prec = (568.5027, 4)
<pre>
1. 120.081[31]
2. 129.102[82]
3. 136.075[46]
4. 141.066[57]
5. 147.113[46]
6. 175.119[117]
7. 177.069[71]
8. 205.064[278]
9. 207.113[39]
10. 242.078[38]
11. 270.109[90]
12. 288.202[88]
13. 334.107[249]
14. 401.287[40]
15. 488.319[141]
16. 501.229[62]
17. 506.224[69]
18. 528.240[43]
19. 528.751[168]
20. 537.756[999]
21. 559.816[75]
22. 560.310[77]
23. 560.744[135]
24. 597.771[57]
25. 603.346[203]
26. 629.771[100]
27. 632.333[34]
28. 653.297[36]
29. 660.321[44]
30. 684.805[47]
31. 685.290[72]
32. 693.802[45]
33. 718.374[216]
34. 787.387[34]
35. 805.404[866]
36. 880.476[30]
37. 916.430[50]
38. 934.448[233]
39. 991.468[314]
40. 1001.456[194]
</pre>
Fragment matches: [(175.119, "y1"), (629.771, "y10^2"), (685.290, "b6"), (597.771, "y10-CH4SO^2"), (136.075, "Y immonium"), (693.802, "y11^2"), (660.321, "y5"), (120.081, "F immonium")]
Top candidate: VSTM[Oxidation]SYSLQAEM[Oxidation]NHFHSNR
Confidence: 0.90
Chemical formula: C94H143N29O33S2; Theoretical neutral mass: 2269.9845 Da; Explained intensity: 9%; Cleavages seen: 5 of 18; Measured neutral mass: 2269.982 Da; Order not fixed by the main ion series: V1-Y6, S7-L8, A10-H14, F15-N18

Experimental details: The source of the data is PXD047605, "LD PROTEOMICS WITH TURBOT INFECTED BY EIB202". The sample is from Scophthalmus maximus. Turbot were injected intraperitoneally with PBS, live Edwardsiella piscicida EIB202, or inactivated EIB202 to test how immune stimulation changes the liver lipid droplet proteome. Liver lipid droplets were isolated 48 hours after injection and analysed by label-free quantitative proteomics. Sample conditions: material: liver lipid droplets; time: 48 hours post-injection; treatment: PBS injection (control). Digestion was done with trypsin. MS2 spectra: HCD, acquired on Q Exactive HF.